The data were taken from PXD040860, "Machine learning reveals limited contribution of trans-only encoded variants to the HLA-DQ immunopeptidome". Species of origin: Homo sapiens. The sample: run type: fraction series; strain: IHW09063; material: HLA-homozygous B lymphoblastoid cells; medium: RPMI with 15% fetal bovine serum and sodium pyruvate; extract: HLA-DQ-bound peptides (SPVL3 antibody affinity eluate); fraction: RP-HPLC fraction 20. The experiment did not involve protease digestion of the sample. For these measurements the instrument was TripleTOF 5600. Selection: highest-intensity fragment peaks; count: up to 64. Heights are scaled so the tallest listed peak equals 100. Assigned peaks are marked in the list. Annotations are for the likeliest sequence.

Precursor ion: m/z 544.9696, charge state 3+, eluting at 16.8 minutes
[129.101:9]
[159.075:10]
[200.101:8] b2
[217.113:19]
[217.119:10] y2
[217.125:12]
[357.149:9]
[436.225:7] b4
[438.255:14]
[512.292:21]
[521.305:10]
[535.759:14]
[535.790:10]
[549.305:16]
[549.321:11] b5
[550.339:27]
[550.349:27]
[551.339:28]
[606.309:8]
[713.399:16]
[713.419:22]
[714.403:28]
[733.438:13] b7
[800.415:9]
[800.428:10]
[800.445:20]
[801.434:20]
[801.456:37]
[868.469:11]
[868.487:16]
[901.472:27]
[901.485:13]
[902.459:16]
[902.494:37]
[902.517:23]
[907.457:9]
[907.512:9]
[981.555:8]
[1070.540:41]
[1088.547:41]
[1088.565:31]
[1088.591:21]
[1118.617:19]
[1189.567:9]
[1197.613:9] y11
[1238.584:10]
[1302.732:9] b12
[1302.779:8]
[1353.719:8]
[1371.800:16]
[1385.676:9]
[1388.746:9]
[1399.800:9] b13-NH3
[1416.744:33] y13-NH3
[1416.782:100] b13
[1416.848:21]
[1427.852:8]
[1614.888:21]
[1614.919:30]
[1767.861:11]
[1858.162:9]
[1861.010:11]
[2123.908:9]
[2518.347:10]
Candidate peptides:
  AQVHLALGDQRLNPT: 90%
Modified residues: none; Error: +7.7 ppm; Cleavages seen: 6 of 14; From protein: Intercellular adhesion molecule 1 (ICAM1, P05362); Residues: 248-262; Taxon: Homo sapiens; Residues the ladder does not order: A1-Q2, V3-H4, A6-L7, G8-L12, P14-T15